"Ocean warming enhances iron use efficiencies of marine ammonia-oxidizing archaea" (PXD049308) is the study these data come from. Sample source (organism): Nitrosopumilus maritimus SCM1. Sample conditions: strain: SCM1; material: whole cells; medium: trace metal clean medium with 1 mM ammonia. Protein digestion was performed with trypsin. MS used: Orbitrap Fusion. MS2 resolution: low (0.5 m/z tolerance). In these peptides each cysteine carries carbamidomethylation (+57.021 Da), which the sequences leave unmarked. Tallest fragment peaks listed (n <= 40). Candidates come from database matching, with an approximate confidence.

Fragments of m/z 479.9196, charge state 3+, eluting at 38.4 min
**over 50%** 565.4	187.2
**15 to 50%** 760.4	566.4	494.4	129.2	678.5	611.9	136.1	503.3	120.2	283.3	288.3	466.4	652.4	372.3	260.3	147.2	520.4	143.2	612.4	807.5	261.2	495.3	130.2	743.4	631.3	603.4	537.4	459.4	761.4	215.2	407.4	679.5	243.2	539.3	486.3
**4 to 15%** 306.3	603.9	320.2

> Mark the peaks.
565.4 y5; 760.4 b6; 566.4 y5 isotope; 494.4 y4; 129.2 y1-H2O; 678.5 y6; 503.3 b4; 120.2 imm F; 283.3 y5++; 372.3 b3; 260.3 y2; 147.2 y1; 807.5 y7; 743.4 b6-NH3; 631.3 b5; 603.4 a5; 459.4 y8-H2O++; 761.4 b6 isotope; 215.2 a2; 407.4 y3; 679.5 y6 isotope; 243.2 b2; 486.3 b4-NH3

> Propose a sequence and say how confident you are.
KNEMQEIASFIK
Confidence in the match: 0.99
Close rivals: nothing close

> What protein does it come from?
Serine hydroxymethyltransferase (glyA, A9A3Y9), residues 386 to 397.

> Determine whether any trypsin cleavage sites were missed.
The sequence shows 1: after K1.

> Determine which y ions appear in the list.
y1, y2, y3, y4, y5, y6 and y7.

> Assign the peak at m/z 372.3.
The annotation at m/z 372.3 is b3, which stands for the first 3 residues (KNE), charge 1+.